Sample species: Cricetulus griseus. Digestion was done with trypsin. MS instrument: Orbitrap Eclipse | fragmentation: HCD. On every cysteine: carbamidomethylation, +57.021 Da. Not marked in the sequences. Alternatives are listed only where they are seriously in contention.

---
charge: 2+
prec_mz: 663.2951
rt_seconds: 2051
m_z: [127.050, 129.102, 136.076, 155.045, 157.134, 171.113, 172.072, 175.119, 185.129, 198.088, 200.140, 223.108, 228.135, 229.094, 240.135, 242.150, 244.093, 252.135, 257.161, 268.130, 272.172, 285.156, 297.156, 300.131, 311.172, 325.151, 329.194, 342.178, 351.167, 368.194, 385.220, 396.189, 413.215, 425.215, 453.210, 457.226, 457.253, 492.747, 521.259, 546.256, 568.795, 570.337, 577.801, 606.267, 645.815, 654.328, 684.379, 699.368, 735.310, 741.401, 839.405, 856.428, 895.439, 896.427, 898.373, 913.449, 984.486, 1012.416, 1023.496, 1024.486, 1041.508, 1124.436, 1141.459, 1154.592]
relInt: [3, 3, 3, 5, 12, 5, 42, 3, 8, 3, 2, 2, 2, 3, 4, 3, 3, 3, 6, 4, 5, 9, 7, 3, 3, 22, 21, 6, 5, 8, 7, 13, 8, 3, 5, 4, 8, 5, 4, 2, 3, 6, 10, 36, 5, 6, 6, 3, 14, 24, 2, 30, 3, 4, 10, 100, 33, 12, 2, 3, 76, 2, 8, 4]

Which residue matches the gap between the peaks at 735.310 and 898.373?
They sit 163.063 apart, and that matches tyrosine (Y) (residue mass 163.063).

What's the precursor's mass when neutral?
1324.576 Da; that is (m/z − 1.00728) times 2.

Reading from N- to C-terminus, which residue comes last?
That is arginine (R).

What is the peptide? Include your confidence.
ALENYEPCSSR (99%)

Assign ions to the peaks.
175.12 → y1
606.27 → y5
735.31 → y6
898.37 → y7
1012.42 → y8
1141.46 → y9
185.13 → b2
1124.44 → y9-17
157.13 → a2
136.08 → imm. Y

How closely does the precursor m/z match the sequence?
Computed m/z 663.2932, giving +2.9 ppm error.

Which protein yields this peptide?
Protein O-glucosyltransferase 1 (Poglut1, A0A8C2M524), residues 42 to 52; number of other genes with the same peptide: 1.